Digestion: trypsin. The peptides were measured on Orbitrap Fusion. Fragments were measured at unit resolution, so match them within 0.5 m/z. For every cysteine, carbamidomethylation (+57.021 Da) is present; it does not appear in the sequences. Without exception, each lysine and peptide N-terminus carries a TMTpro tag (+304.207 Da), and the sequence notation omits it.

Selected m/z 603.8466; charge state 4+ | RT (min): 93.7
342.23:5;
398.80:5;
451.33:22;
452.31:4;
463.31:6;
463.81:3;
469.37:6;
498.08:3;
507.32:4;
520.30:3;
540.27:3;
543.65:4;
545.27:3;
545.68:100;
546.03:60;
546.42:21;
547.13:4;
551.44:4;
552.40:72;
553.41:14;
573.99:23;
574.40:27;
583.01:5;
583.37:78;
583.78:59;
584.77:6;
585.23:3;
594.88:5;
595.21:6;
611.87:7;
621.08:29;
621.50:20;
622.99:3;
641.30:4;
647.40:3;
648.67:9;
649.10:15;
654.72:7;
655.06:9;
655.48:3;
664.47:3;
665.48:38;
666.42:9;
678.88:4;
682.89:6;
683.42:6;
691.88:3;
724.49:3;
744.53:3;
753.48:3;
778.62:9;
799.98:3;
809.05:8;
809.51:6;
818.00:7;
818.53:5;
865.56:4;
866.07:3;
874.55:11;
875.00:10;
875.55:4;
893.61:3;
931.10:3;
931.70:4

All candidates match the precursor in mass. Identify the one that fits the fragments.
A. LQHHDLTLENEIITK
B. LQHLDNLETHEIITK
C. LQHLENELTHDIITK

The answer is C.

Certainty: 0.99
Labelled peaks: 451.33 = y1 | 452.31 = y1 iso1 | 545.68 = b11+++ | 546.42 = b2 | 552.40 = y2 | 553.41 = y2 iso1 | 583.37 = b12+++ | 621.08 = b13+++ | 655.06 = b14+++ | 665.48 = y3 | 683.42 = b3 | 691.88 = b9++ | 744.53 = y10++ | 778.62 = y4 | 809.05 = y11++ or b11-H2O++ | 818.00 = b11++ | 874.55 = b12++ | 893.61 = y5 | 931.10 = b13++